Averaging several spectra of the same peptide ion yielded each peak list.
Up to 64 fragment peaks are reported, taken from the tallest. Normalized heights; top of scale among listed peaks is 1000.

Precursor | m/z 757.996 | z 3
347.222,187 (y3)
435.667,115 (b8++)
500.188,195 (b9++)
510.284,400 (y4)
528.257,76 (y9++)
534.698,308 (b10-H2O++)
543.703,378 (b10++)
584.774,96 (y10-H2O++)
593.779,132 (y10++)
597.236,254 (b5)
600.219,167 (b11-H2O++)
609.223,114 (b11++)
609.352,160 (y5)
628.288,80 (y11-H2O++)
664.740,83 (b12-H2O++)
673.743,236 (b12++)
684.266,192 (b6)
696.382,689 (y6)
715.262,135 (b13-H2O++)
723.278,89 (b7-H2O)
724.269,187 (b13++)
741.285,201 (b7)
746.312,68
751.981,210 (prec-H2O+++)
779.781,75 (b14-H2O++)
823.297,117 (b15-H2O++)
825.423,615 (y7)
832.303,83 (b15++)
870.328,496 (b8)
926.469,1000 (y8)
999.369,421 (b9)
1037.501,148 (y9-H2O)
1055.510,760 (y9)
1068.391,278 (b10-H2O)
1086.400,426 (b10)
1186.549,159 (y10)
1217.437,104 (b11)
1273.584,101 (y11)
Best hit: VHC[Carbamidomethyl]AESGEESMETESVYSLK
How sure: 99%
Not ruled out: none found
Elemental formula: C93H146N24O38S2 | Residues whose order the peaks leave open: V1-E5, S18-K20

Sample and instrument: The specimen is from Zea mays. The spectra were recorded with CID fragmentation.